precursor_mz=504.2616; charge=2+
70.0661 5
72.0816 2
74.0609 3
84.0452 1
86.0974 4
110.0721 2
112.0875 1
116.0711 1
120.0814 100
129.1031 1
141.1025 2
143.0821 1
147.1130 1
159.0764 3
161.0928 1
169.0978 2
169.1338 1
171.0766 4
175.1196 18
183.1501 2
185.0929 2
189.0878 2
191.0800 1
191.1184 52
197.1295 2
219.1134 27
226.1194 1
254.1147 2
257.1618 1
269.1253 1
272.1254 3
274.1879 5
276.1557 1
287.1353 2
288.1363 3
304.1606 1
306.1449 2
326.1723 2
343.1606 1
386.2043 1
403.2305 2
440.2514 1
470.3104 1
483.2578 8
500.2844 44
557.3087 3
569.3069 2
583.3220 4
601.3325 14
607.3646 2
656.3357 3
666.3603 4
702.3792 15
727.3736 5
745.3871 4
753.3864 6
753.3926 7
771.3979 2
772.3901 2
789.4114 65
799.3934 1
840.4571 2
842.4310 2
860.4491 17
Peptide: FASTTPVER
Reliability: firm, 99%
PTMs: none | Theoretical neutral mass: 1006.5084 Da | Precursor mass error: +0.3 ppm | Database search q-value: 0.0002 | Organism: Streptomyces rimosus | Order not fixed by the main ion series: none
Assignments:
70.0661 5 immonium P
72.0816 2 immonium V
74.0609 3 immonium T
84.0452 1 immonium E-H2O
86.0974 4 ?
110.0721 2 ?
112.0875 1 immonium R-NH3
116.0711 1 ?
120.0814 100 immonium F
129.1031 1 ?
141.1025 2 ?
143.0821 1 ?
147.1130 1 ?
159.0764 3 int AS
161.0928 1 int ST-CO
169.0978 2 ?
169.1338 1 int PV-CO
171.0766 4 int ST-H2O
175.1196 18 y1
183.1501 2 ?
185.0929 2 ?
189.0878 2 int ST
191.0800 1 ?
191.1184 52 a2
197.1295 2 int PV
219.1134 27 b2
226.1194 1 ?
254.1147 2 ?
257.1618 1 ?
269.1253 1 ?
272.1254 3 ?
274.1879 5 ?
276.1557 1 ?
287.1353 2 y2-NH3
288.1363 3 b3-H2O
304.1606 1 y2
306.1449 2 b3
326.1723 2 int PVE
343.1606 1 ?
386.2043 1 y3-NH3
403.2305 2 y3
440.2514 1 ?
470.3104 1 ?
483.2578 8 y4-NH3
500.2844 44 y4
557.3087 3 ?
569.3069 2 ?
583.3220 4 y5-H2O
601.3325 14 y5
607.3646 2 ?
656.3357 3 ?
666.3603 4 ?
702.3792 15 y6
727.3736 5 ?
745.3871 4 ?
753.3864 6 ?
753.3926 7 ?
771.3979 2 y7-H2O
772.3901 2 y7-NH3
789.4114 65 y7
799.3934 1 ?
840.4571 2 ?
842.4310 2 y8-H2O
860.4491 17 y8

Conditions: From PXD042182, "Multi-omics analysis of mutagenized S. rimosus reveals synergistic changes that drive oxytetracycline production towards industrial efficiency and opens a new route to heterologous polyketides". The sample derives from Streptomyces rimosus subsp. rimosus. The sample: material: cells. Peptides were generated by digestion with trypsin. The instrument used was Q Exactive HF. Fragment m/z values are singly charged equivalents where a charge could be assigned, and as recorded otherwise.